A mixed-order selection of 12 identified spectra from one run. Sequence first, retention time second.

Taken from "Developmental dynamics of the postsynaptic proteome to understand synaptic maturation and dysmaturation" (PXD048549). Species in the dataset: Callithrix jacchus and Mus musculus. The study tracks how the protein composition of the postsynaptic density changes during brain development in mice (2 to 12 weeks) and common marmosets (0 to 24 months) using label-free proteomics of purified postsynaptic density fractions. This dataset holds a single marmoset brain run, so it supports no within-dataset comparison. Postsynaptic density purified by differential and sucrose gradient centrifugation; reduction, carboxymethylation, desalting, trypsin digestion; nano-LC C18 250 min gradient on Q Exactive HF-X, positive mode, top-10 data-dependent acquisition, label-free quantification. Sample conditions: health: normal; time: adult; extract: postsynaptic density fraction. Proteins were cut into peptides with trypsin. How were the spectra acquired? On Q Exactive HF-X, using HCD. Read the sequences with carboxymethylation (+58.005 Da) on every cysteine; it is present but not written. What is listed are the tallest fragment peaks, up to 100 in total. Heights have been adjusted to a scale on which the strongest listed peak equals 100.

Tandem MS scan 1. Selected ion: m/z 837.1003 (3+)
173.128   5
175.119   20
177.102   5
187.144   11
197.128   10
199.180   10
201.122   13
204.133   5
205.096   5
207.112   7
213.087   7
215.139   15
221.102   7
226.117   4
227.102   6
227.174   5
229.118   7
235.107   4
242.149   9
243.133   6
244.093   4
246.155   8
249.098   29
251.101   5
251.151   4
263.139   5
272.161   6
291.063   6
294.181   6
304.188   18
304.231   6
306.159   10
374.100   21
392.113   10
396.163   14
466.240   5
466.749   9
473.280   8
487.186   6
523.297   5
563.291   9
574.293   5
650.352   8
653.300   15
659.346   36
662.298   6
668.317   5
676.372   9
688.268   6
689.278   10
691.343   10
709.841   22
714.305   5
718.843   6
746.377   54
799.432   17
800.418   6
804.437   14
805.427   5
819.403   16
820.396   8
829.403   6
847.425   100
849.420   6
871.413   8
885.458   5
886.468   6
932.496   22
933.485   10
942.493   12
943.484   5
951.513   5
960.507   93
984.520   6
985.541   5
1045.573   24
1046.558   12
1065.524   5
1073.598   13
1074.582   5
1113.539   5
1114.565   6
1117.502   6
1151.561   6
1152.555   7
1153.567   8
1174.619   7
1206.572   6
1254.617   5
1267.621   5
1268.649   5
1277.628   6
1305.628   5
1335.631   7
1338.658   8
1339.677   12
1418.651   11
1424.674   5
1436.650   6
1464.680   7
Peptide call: IPQSHIQQICETILTSGENLAR [0.90]
Peak annotations: 175.119 = y1, 187.144 = internal-TI-28, 197.128 = internal-TI-18, 199.180 = internal-IL-28, 215.139 = internal-TI, 226.117 = internal-PQ, 227.174 = internal-IL, 242.149 = internal-IQ, 244.093 = internal-EN, 246.155 = y2, 251.151 = internal-HI, 291.063 = internal-CE, 374.100 = internal-CET-18, 392.113 = internal-CET, 466.240 = internal-QSHI, 466.749 = b8^2, 473.280 = y4, 523.297 = b9^2, 563.291 = b5, 659.346 = y6, 668.317 = b11^2, 676.372 = b6, 709.841 = b12-18^2, 718.843 = b12^2, 746.377 = y7, 804.437 = b7, 829.403 = y8-18, 847.425 = y8, 932.496 = b8, 942.493 = y9-18, 943.484 = y9-17, 960.507 = y9, 1045.573 = b9, 1073.598 = y10, 1335.631 = b11, 1464.680 = y13
RT: 224.5 min

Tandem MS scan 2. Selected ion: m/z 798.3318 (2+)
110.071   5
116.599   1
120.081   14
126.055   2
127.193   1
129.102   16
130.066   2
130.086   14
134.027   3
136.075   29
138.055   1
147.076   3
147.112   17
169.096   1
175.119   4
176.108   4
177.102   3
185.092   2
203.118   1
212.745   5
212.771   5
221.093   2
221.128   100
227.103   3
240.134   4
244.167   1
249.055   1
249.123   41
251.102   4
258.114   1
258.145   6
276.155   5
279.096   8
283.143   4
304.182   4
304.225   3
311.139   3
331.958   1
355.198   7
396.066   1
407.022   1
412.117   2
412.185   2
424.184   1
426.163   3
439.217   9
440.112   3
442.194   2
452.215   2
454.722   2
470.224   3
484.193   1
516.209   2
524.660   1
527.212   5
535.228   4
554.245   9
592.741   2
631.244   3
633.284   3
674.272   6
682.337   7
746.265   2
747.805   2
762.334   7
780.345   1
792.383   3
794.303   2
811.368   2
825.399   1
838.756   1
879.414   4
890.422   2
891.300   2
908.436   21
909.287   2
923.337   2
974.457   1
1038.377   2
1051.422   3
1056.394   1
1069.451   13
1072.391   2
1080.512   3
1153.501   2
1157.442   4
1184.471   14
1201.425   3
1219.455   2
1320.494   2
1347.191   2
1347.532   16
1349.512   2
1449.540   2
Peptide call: TFYDCPEKDYEK [0.99]
Peak annotations: 120.081 = imm. F, 129.102 = y1-18, 130.086 = y1-17, 136.075 = imm. Y, 147.112 = y1, 221.128 = a2, 227.103 = internal-PE, 249.123 = b2, 251.102 = internal-YD-28, 258.145 = y2-18, 276.155 = y2, 279.096 = internal-YD, 283.143 = internal-FY-28, 311.139 = internal-FY, 355.198 = internal-PEK, 412.185 = b3, 426.163 = internal-FYD, 439.217 = y3, 440.112 = internal-YDC, 454.722 = y7^2, 470.224 = internal-PEKD, 516.209 = internal-CPEK, 527.212 = b4, 535.228 = y8^2, 554.245 = y4, 592.741 = y9^2, 633.284 = internal-PEKDY, 674.272 = y10^2, 682.337 = y5, 747.805 = y11^2, 890.422 = y7-18, 908.436 = y7, 1069.451 = y8, 1157.442 = b9, 1184.471 = y9, 1320.494 = b10, 1347.532 = y10, 1449.540 = b11
RT: 159.1 min

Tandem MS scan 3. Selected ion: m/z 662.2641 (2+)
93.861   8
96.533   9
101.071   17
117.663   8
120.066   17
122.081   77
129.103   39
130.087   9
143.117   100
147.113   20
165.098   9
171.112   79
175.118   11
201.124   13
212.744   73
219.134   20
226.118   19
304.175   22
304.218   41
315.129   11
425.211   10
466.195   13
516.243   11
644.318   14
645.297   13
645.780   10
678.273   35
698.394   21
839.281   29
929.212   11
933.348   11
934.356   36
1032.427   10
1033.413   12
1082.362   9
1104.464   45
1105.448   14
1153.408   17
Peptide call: AVADQCPDSACK [0.99]
Peak annotations: 101.071 = imm. Q, 129.103 = y1-18, 130.087 = y1-17, 143.117 = a2, 147.113 = y1, 171.112 = b2, 315.129 = internal-ADQ, 466.195 = y4, 678.273 = y6, 839.281 = y7, 1082.362 = y9, 1153.408 = y10
RT: 29.3 min

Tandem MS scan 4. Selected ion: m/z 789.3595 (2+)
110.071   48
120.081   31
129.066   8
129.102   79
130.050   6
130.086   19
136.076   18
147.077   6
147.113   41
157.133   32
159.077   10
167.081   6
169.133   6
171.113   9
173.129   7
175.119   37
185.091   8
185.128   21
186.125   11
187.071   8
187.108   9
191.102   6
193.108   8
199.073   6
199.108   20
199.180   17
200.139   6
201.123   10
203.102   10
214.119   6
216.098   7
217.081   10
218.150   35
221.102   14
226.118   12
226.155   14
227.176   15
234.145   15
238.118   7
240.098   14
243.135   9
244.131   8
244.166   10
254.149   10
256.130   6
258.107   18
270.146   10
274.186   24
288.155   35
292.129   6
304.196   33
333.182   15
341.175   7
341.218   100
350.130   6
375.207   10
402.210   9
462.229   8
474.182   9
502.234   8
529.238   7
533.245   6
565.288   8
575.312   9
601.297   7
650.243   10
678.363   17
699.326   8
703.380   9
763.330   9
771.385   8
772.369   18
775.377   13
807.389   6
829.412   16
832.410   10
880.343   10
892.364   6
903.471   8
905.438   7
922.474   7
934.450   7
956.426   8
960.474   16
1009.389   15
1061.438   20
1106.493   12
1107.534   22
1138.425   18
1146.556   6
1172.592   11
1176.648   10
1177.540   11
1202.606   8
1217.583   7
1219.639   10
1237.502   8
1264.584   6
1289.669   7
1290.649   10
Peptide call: LLNVEEGCSADDVR [0.99]
Peak annotations: 175.119 = y1, 199.180 = a2, 227.176 = b2, 274.186 = y2, 341.218 = b3, 880.343 = y8, 1009.389 = y9, 1138.425 = y10, 1237.502 = y11
RT: 177.6 min

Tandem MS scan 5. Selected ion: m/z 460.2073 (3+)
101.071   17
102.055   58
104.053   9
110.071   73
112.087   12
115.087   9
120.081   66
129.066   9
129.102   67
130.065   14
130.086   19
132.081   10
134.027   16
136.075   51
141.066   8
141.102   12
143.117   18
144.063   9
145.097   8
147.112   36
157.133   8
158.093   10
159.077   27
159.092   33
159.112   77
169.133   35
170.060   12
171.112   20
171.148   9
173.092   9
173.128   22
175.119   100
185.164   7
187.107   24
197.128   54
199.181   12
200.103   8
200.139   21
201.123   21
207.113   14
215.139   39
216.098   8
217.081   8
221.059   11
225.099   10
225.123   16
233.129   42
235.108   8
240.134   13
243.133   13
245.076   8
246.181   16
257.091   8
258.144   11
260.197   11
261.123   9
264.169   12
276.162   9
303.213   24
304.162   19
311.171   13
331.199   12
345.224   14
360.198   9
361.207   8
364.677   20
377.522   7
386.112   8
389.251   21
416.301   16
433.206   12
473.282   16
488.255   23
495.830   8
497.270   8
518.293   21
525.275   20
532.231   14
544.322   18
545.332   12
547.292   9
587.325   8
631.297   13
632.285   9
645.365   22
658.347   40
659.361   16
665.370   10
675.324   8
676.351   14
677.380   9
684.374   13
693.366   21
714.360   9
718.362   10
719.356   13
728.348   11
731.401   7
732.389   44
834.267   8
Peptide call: CSHFDADEIKR [0.99]
Peak annotations: 102.055 = imm. E, 110.071 = imm. H, 112.087 = imm. R-17, 120.081 = imm. F, 134.027 = a1, 158.093 = y1-17, 175.119 = y1, 200.139 = y3-17^2, 221.059 = a2, 264.169 = y4-18^2, 303.213 = y2, 377.522 = y9^3, 386.112 = b3, 416.301 = y3, 545.332 = y4, 731.401 = y6, 834.267 = b7
RT: 96.1 min

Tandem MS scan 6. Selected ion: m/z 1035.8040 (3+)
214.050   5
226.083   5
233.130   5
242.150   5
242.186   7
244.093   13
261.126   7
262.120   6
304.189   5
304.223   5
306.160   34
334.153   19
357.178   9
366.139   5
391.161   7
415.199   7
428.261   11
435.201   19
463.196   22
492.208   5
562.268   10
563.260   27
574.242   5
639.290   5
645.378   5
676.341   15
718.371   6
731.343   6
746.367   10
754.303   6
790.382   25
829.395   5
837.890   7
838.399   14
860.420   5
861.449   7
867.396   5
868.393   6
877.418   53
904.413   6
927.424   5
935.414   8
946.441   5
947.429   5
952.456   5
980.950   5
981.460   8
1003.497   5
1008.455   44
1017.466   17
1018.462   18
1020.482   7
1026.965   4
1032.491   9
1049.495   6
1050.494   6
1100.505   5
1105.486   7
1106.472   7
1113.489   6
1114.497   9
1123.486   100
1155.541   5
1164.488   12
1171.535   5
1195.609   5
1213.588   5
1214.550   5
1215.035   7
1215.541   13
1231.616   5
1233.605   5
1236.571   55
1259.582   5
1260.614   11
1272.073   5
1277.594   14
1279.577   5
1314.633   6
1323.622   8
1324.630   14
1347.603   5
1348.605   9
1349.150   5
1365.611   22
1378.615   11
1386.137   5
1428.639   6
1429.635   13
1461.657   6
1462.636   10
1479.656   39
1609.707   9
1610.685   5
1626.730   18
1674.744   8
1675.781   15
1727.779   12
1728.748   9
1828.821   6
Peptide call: LKEAQNTCAM[Oxidation]LTTFNEIDMSNIQEMR [0.99]
Peak annotations: 226.083 = internal-NE-18, 233.130 = internal-M[Oxidation]L-28, 242.150 = internal-IQ, 242.186 = b2, 244.093 = internal-NE, 261.126 = internal-M[Oxidation]L, 262.120 = internal-FN, 306.160 = y2, 357.178 = internal-NEI, 391.161 = internal-FNE, 435.201 = y3, 492.208 = internal-TFNE, 563.260 = y4, 574.242 = b10-17^2, 639.290 = b11^2, 676.341 = y5, 731.343 = b13-18^2, 790.382 = y6, 877.418 = y7, 935.414 = b16^2, 946.441 = b8, 1008.455 = y8, 1017.466 = b9, 1018.462 = b9 M+1, 1049.495 = b18^2, 1100.505 = b10-64, 1105.486 = y9-18, 1106.472 = y9-17, 1123.486 = y9, 1164.488 = b10, 1213.588 = b11-64, 1215.541 = b21^2, 1236.571 = y10, 1259.582 = b11-18, 1272.073 = b22^2, 1277.594 = b11, 1314.633 = b12-64, 1347.603 = y11-18, 1348.605 = y11-17, 1365.611 = y11, 1378.615 = b12, 1461.657 = b13-18, 1462.636 = b13-17, 1479.656 = b13, 1609.707 = b14-17, 1626.730 = b14, 1727.779 = y14, 1828.821 = y15
RT: 211.9 min

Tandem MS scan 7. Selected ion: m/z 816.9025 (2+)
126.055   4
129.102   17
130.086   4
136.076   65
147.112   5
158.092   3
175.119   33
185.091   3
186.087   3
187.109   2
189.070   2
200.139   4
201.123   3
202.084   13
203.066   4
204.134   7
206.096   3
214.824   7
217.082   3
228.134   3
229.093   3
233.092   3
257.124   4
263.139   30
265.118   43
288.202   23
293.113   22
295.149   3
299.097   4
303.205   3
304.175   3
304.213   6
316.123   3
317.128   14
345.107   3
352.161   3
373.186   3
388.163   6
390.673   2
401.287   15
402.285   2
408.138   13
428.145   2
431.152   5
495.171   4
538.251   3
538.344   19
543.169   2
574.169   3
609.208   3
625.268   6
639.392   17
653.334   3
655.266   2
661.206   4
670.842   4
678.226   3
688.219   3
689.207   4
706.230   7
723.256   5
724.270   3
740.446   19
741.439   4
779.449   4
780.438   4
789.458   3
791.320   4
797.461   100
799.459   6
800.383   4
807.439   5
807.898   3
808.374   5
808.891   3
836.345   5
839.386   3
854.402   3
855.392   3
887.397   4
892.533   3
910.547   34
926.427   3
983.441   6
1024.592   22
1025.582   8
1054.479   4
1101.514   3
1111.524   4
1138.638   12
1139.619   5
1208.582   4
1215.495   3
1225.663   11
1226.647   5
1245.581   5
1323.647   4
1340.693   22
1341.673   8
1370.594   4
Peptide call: YEDSNNLGTTHLLR [0.99]
Peak annotations: 136.076 = imm. Y, 158.092 = y1-17, 175.119 = y1, 200.139 = internal-NL-28, 202.084 = internal-SN, 203.066 = internal-DS, 228.134 = internal-NL, 229.093 = internal-NN, 265.118 = a2, 288.202 = y2, 293.113 = b2, 316.123 = internal-SNN, 401.287 = y3, 408.138 = b3, 431.152 = internal-DSNN, 495.171 = b4, 538.344 = y4, 609.208 = b5, 639.392 = y5, 670.842 = y12^2, 706.230 = b6-17, 723.256 = b6, 740.446 = y6, 779.449 = y7-18, 780.438 = y7-17, 797.461 = y7, 807.898 = parent-18^2, 836.345 = b7, 892.533 = y8-18, 910.547 = y8, 1024.592 = y9, 1138.638 = y10, 1215.495 = b11-17, 1225.663 = y11, 1323.647 = y12-17, 1340.693 = y12
RT: 161.7 min

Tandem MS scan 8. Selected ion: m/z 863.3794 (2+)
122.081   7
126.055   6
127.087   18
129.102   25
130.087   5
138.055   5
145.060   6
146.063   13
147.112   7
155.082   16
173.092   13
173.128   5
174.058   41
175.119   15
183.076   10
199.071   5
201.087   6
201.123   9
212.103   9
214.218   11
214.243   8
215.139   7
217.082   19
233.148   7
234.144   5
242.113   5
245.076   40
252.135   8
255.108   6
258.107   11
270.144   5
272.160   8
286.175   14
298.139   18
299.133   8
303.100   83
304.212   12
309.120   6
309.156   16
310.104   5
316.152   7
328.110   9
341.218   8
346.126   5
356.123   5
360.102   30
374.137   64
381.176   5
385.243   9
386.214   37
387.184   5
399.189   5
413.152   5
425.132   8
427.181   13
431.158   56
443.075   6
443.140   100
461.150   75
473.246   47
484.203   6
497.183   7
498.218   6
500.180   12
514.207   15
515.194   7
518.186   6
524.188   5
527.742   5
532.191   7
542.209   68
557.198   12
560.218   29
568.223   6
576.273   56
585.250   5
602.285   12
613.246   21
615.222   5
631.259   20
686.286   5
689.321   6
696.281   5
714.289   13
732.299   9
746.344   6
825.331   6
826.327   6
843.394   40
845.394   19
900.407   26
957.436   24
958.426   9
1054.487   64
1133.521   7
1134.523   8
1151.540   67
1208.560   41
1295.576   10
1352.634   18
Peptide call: [Acetyl]-MEAGSGPPGGPGSESPNR [0.99]
Peak annotations: 127.087 = internal-GP-28, 145.060 = internal-GS, 146.063 = a1, 155.082 = internal-GP, 173.092 = internal-EA-28, 174.058 = b1, 175.119 = y1, 183.076 = internal-EA-18, 199.071 = internal-SE-18, 201.087 = internal-EA, 212.103 = internal-PN, 217.082 = internal-SE, 242.113 = internal-SGP, 252.135 = internal-GPP, 258.107 = internal-EAG, 299.133 = internal-SPN, 303.100 = b2, 309.156 = internal-GPPG, 356.123 = b3-18, 374.137 = b3, 386.214 = y3, 413.152 = b4-18, 431.158 = b4, 473.246 = y4, 500.180 = b5-18, 518.186 = b5, 527.742 = y11^2, 557.198 = b6-18, 576.273 = y12^2, 602.285 = y5, 689.321 = y6, 746.344 = y7, 843.394 = y8, 900.407 = y9, 957.436 = y10, 1054.487 = y11, 1133.521 = y12-18, 1134.523 = y12-17, 1151.540 = y12, 1208.560 = y13
RT: 153.6 min

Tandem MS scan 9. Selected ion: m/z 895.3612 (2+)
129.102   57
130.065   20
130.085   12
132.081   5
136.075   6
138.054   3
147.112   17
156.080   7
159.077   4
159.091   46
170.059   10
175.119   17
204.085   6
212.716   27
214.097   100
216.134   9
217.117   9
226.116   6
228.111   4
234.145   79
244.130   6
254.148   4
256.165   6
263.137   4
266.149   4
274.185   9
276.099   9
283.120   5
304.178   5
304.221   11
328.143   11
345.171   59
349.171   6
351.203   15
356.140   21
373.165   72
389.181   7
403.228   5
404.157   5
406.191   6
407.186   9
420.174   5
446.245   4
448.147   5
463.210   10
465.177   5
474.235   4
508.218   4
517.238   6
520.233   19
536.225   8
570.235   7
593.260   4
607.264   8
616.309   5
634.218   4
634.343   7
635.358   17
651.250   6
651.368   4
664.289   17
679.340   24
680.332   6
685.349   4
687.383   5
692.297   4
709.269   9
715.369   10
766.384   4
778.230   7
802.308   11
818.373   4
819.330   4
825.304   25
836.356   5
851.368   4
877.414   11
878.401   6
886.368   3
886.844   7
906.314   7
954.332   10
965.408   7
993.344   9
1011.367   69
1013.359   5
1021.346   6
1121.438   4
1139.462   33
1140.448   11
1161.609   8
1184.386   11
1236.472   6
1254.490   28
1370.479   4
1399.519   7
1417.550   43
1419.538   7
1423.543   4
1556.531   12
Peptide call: WWYDKGECGSGGGDSK [0.99]
Peak annotations: 129.102 = y1-18, 130.085 = y1-17, 136.075 = imm. Y, 147.112 = y1, 159.091 = imm. W, 216.134 = y2-18, 217.117 = y2-17, 234.145 = y2, 244.130 = internal-DK, 345.171 = a2, 349.171 = y3, 373.165 = b2, 404.157 = y9-18^2, 406.191 = y4, 463.210 = y5, 465.177 = internal-WYD, 520.233 = y6, 536.225 = b3, 570.235 = y12^2, 607.264 = y7, 651.250 = b4, 664.289 = y8, 709.269 = y14^2, 802.308 = y15^2, 818.373 = b6-18, 819.330 = b6-17, 825.304 = y9, 836.356 = b6, 886.368 = parent-18^2, 886.844 = parent-17^2, 954.332 = y10, 965.408 = b7, 993.344 = y11-18, 1011.367 = y11, 1121.438 = y12-18, 1139.462 = y12, 1236.472 = y13-18, 1254.490 = y13, 1399.519 = y14-18, 1417.550 = y14, 1423.543 = b13-18
RT: 162.6 min

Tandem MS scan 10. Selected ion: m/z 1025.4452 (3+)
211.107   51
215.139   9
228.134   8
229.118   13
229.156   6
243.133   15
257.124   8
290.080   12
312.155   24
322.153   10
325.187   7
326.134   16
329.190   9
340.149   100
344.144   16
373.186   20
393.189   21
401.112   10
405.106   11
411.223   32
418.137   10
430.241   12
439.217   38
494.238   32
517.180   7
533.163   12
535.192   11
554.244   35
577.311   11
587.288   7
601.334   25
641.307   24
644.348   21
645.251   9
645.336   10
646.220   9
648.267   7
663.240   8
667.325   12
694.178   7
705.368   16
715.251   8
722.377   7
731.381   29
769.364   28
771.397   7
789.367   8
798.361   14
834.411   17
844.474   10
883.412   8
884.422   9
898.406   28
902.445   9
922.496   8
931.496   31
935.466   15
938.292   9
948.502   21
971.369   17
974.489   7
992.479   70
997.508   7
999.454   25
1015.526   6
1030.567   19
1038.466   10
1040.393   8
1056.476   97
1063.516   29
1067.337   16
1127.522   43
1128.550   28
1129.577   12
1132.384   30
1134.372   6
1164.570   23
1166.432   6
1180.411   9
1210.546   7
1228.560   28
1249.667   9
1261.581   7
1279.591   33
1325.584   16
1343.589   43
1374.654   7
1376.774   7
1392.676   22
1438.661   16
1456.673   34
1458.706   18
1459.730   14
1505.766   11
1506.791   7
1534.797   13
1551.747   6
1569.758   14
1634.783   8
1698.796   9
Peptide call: [Gln->pyro-Glu]-QVEVDCQQCMLEILDTAGTEQFTAM[Oxidation]R [0.99]
Peak annotations: 211.107 = b2, 215.139 = internal-LE-28, 229.118 = internal-VE, 243.133 = internal-LE, 257.124 = internal-QQ, 290.080 = internal-CQ, 312.155 = a3, 322.153 = y2, 326.134 = internal-EVD-18, 329.190 = y3-64, 340.149 = b3, 344.144 = internal-EVD, 393.189 = y3, 405.106 = internal-DCQ, 411.223 = a4, 418.137 = internal-CQQ, 430.241 = y4-64, 439.217 = b4, 494.238 = y4, 533.163 = internal-DCQQ, 554.244 = b5, 577.311 = y5-64, 641.307 = y5, 705.368 = y6-64, 769.364 = y6, 834.411 = y7-64, 898.406 = y7, 971.369 = b8, 992.479 = y9-64, 999.454 = y8, 1038.466 = y9-18, 1056.476 = y9, 1063.516 = y10-64, 1127.522 = y10, 1132.384 = b9, 1210.546 = y11-18, 1228.560 = y11, 1279.591 = y12-64, 1325.584 = y12-18, 1343.589 = y12, 1392.676 = y13-64, 1438.661 = y13-18, 1456.673 = y13, 1505.766 = y14-64, 1551.747 = y14-18, 1569.758 = y14, 1698.796 = y15
RT: 227.0 min

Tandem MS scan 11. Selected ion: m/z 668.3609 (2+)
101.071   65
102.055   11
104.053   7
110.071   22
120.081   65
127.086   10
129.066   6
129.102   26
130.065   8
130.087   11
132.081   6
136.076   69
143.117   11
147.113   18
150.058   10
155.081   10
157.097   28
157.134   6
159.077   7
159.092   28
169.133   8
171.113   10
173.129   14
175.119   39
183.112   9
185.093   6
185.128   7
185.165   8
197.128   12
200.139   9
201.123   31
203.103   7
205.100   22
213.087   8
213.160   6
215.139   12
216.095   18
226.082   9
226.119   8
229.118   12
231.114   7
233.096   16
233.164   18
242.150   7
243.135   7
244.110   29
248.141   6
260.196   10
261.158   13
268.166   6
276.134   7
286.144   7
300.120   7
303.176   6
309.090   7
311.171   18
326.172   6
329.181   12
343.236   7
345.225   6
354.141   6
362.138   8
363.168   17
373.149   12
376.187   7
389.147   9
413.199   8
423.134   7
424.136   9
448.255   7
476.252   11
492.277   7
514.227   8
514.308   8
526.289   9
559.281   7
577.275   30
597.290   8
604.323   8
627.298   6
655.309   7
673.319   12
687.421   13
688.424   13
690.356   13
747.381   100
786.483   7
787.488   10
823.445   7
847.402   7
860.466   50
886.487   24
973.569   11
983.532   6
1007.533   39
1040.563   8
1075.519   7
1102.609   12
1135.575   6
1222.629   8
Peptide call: ISQFLGICIQR [0.99]
Peak annotations: 101.071 = imm. Q, 120.081 = imm. F, 173.129 = a2, 175.119 = y1, 183.112 = b2-18, 201.123 = b2, 303.176 = y2, 311.171 = b3-18, 329.181 = b3, 363.168 = internal-SQF, 448.255 = a4, 476.252 = b4, 577.275 = y4, 690.356 = y5, 747.381 = y6, 860.466 = y7, 1007.533 = y8, 1222.629 = y10
RT: 209.4 min

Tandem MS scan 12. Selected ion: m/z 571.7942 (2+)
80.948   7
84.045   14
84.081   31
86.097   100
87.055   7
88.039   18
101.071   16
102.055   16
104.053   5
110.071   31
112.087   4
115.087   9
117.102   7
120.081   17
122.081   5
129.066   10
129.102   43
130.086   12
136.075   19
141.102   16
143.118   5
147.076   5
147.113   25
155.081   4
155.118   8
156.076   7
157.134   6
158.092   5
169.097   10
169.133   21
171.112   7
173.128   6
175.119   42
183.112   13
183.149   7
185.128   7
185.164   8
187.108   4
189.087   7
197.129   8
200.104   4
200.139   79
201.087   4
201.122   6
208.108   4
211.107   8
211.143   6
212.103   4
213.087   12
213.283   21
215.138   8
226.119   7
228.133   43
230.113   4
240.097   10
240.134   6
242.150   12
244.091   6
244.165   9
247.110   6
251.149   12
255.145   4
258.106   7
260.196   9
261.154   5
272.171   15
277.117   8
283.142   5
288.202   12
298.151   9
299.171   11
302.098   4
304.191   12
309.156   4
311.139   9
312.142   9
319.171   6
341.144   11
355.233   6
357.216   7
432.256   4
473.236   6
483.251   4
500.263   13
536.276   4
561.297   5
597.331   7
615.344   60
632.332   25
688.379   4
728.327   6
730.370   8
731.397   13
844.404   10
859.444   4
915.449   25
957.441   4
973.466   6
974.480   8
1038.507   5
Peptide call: APDQVAEIGSR [0.99]
Peak annotations: 84.045 = imm. E-18, 86.097 = imm. L/I, 88.039 = imm. D, 101.071 = imm. Q, 102.055 = imm. E, 112.087 = imm. R-17, 141.102 = a2, 158.092 = y1-17, 169.097 = b2, 175.119 = y1, 319.171 = y3, 432.256 = y4, 536.276 = y10^2, 561.297 = y5, 632.332 = y6, 731.397 = y7, 974.480 = y9
RT: 99.9 min